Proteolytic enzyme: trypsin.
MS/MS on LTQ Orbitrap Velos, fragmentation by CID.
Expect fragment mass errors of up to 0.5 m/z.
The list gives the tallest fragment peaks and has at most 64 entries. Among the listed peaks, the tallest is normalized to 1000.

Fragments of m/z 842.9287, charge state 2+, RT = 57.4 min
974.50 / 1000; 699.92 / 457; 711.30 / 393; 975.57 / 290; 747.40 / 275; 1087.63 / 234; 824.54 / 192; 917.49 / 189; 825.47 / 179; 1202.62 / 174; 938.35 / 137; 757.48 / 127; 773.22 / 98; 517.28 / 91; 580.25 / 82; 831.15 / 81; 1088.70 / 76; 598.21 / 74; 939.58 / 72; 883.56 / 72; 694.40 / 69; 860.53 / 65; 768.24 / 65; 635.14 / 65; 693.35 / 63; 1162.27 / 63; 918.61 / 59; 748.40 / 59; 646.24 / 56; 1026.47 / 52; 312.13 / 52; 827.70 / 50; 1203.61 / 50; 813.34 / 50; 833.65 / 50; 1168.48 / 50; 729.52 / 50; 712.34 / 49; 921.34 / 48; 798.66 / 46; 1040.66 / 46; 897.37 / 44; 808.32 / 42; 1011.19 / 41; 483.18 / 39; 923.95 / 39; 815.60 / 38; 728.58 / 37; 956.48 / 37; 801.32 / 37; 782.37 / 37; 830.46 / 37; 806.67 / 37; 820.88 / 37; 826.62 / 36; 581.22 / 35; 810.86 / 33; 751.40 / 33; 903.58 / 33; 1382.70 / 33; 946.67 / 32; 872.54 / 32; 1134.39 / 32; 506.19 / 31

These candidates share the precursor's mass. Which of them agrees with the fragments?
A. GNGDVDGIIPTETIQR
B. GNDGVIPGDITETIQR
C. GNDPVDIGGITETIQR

C fits best. Tally of matched b and y ions: 8 for A, 11 for B and 18 for C.

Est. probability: 99%
Fragment annotation:
483.18	b5
517.28	y4
580.25	b6-H2O
598.21	b6
646.24	y5
693.35	b7-H2O
694.40	b7-NH3
699.92	y13 2+
711.30	b7
712.34	b7 M+1
747.40	y6
748.40	y6 M+1
751.40	b8-NH3
757.48	y14 2+
768.24	b8
808.32	b9-NH3
860.53	y7
917.49	y8
918.61	y8 M+1
921.34	b10-NH3
938.35	b10
956.48	y9-H2O
974.50	y9
975.57	y9 M+1
1087.63	y10
1088.70	y10 M+1
1168.48	b12
1202.62	y11
1203.61	y11 M+1
1382.70	b14